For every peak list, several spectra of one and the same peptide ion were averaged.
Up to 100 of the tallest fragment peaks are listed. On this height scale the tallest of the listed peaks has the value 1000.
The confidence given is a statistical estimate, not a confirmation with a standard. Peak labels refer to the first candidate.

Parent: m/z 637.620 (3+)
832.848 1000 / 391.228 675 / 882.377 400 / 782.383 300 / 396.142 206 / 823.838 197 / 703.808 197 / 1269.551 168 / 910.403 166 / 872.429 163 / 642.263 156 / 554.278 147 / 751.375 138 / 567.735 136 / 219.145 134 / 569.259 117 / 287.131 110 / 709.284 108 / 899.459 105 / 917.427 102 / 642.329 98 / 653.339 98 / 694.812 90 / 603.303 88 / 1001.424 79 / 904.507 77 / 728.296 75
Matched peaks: 391.228 y3+ +PFK; 910.403 y7+; 1269.551 y10+ +PDF; 703.808 y11++ +H; 832.848 y13++ +EE; 882.377 y14++ +V; 1001.424 b8+; 694.812 y11-H2O++; 823.838 y13-H2O++; 219.145 a2+; 396.142 int. EEH
Peptide matches:
#1 FVEEHPDFC[Carbamidomethyl]IMDPFK (confidence 90%)
PTMs: carbamidomethylation on C9
Molecular formula: C88H123N19O25S2
Calculated mass: 1909.8379 Da
Matched intensity: 62%
Backbone bonds with an ion: 6 of 14
Residues whose order the peaks leave open: P6-F8, C9-D12, P13-K15

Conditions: Material from Zea mays was analysed. Peptide fragmentation: CID.